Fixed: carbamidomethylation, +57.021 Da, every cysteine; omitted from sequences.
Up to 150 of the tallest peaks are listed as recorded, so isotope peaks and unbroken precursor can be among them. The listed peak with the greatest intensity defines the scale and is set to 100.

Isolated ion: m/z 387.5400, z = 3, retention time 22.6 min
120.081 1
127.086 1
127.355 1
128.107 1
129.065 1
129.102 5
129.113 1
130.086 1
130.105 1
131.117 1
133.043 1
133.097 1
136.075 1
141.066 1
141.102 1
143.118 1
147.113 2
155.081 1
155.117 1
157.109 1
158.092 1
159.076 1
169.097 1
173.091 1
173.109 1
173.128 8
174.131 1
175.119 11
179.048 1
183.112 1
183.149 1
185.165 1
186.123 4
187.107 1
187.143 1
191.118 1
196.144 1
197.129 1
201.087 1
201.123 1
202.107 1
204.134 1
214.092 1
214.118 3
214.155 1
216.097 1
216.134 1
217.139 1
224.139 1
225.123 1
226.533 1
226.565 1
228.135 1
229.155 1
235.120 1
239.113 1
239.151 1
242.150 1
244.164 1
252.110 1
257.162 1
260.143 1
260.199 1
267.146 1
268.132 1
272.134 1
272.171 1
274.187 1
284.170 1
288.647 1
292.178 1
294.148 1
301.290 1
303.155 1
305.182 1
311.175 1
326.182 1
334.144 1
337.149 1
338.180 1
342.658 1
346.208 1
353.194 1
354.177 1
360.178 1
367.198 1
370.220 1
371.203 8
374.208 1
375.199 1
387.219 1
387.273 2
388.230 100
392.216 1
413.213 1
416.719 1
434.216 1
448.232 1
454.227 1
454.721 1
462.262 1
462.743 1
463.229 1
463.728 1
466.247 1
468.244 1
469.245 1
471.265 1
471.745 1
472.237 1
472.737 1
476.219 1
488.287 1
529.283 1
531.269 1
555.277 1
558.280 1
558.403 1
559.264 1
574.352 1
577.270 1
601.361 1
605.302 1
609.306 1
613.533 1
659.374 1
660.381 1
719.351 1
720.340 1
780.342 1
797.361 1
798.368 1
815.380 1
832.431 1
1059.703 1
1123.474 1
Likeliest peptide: SIQLNHTYGK
Probability correct: 99%
Alternative assignments: none found
PTMs: none | Formula: C51H81N15O16 | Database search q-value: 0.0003 | Protein match: O-antigen ligase family protein (CBS1_09395, A0AAE6CEF7) | Order taken from the database: S1-I2
Explained peaks:
147.113  y1
204.134  y2
367.198  y3
468.244  y4
605.302  y5
303.155  y5++
719.351  y6
360.178  y6++
832.431  y7
416.719  y7++
201.123  b2
129.102  y1-H2O
130.086  y1-NH3
186.123  y2-H2O
187.107  y2-NH3
294.148  y5-H2O++
471.745  y8-H2O++
472.237  y8-NH3++
183.112  b2-H2O
311.175  b3-H2O
338.180  b6-H2O++
173.128  a2
136.075  imm. Y
130.105  y1-H2O isotope
174.131  a2 isotope
469.245  y4 isotope
472.737  y8-NH3++ isotope

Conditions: The sample was prepared from Fervidobacterium changbaicum. Experimental condition: strain: CBS-1; genome: CP026721. The digest was prepared with trypsin. Mass spectrometer used: Orbitrap Exploris 480.